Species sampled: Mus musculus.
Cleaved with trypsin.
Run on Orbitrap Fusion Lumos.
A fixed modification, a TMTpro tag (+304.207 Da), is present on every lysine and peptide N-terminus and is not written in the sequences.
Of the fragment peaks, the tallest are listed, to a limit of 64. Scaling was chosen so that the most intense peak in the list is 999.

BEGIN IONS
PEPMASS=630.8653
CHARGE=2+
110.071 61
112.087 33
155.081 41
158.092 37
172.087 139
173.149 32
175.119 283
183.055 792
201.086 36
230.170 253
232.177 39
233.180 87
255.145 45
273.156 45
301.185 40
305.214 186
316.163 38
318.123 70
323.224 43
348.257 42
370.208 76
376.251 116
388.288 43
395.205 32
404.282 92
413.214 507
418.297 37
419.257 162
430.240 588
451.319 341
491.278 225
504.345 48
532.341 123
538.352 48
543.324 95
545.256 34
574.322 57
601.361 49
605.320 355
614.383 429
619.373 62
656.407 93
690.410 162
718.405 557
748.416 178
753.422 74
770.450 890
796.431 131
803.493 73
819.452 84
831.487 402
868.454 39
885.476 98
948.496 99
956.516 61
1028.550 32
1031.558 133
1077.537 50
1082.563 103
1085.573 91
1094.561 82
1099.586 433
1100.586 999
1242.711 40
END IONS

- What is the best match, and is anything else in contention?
  * ADNLIPGTR - 99%

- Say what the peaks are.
  m/z 175.12: y1
m/z 430.24: y4
m/z 543.32: y5
m/z 656.41: y6
m/z 770.45: y7
m/z 885.48: y8
m/z 376.25: b1
m/z 491.28: b2
m/z 605.32: b3
m/z 718.41: b4
m/z 831.49: b5
m/z 158.09: y1-NH3
m/z 316.16: y3-NH3
m/z 413.21: y4-NH3
m/z 753.42: y7-NH3
m/z 868.45: y8-NH3
m/z 348.26: a1
m/z 690.41: a4
m/z 803.49: a5
m/z 155.08: int(PG)
m/z 112.09: imm(R-NH3)
m/z 305.21: tag ion

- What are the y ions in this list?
  y1, y4, y5, y6, y7 and y8.

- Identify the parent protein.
  Inositol-3-phosphate synthase 1 (Isyna1, Q9JHU9), residues 192 to 200.

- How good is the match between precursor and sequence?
  m/z (calc) = 630.8652; error = +0.2 ppm.